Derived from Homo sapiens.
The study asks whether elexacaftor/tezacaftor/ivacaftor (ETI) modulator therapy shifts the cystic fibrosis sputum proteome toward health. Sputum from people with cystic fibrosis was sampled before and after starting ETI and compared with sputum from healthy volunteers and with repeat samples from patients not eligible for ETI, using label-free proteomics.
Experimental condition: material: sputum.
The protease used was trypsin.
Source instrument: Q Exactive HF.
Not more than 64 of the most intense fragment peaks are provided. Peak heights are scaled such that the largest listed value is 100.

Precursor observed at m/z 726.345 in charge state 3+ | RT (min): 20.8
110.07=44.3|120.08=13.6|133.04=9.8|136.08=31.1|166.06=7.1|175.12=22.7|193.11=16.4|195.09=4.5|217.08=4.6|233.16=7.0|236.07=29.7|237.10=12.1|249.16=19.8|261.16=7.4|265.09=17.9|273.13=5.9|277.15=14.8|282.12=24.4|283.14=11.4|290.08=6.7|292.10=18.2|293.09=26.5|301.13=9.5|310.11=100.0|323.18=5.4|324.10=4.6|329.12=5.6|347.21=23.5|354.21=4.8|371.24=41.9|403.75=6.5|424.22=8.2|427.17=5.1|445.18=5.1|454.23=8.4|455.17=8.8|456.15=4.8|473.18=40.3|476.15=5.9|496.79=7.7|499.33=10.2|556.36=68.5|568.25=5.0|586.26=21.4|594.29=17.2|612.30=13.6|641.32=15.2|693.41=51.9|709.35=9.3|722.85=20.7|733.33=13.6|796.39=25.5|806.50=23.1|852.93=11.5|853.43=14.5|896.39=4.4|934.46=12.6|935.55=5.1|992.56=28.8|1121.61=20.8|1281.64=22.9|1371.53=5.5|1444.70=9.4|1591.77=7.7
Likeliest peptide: (cam)-DHYIFYC(cam)EGELHGKPVR (65%); or DH(cam)YIFYC(cam)EGELHGKPVR (5%)
Measured neutral mass: 2176.013 Da
Ion assignments (best match):
310.11	b2
556.36	y5
693.41	y6
110.07	H immonium
371.24	y3
473.18	b3
136.08	Y immonium
992.56	y9
796.39	y13^2
282.12	a2
347.21	y6^2
806.50	y7
1281.64	y11
175.12	y1
586.26	b4
1121.61	y10
722.85	y12^2
249.16	int YI-CO
292.10	b2-H2O
641.32	y11^2
277.15	int YI
853.43	y14^2 13C
733.33	b5
120.08	F immonium
934.46	y15^2
852.93	y14^2
499.33	y4
133.04	C(cam) immonium
301.13	int HY
1444.70	y12
455.17	b3-H2O
424.22	int YIF
496.79	y9^2
1591.77	y13
261.16	int IF
233.16	int IF-CO
290.08	int C(cam)E
403.75	y7^2
273.13	int HY-CO
476.15	int C(cam)EGE
1371.53	b10
323.18	int HGK
445.18	a3
568.25	b4-H2O
354.21	y3-NH3
324.10	int YC(cam)
195.09	int HG
896.39	b6